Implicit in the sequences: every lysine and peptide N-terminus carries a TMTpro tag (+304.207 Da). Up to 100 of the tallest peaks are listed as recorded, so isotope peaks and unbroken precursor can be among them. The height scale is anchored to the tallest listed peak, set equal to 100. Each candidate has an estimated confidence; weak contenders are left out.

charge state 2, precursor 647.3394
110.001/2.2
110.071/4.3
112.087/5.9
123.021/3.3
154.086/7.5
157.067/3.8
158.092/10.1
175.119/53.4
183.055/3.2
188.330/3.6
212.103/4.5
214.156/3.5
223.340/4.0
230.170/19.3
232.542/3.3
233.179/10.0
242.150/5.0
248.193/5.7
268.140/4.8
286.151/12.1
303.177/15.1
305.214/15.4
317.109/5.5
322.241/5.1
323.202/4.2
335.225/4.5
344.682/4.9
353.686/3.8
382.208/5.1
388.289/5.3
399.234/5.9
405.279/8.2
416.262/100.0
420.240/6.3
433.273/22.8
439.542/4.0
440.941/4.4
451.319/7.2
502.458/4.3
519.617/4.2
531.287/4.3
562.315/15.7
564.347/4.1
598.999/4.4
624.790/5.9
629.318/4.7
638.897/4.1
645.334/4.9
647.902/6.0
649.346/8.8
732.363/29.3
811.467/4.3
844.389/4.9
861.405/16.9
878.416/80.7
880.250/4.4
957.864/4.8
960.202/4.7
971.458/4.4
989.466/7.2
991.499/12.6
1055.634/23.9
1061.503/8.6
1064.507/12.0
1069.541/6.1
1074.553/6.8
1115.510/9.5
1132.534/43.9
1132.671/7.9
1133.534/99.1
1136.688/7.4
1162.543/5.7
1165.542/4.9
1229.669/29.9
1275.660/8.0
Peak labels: {"112.09": "Imm-R-NH3", "158.09": "y1-NH3", "175.12": "y1", "214.16": "internal-LQ-CO", "242.15": "internal-LQ", "286.15": "y2-NH3", "303.18": "y2", "305.21": "intact tag", "317.11": "internal-SGGD", "399.23": "y3-NH3", "405.28": "a1", "416.26": "y3", "433.27": "b1", "531.29": "y4", "562.32": "b2", "645.33": "y6", "649.35": "b3", "732.36": "y7", "861.41": "y8", "878.42": "b6", "991.50": "b7"}
Candidate: QESGGDLQR [very high, 99%]
Modified residues: only the fixed ones
Calculated monoisotopic mass: 1292.6645 Da
Error: -0.2 ppm
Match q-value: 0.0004
Protein match: Integrin alpha-3 (Itga3, Q62470)
Precursor neutral mass: 1292.664 Da
Order not fixed by the main ion series: none

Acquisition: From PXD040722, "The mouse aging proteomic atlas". Sample from Mus musculus. Sample conditions: strain: C57BL/6J; genotype: wild type; mixed in run: ages 6, 15, 24 and 30 months. The proteins underwent trypsin digestion. The spectra were recorded on Orbitrap Fusion Lumos.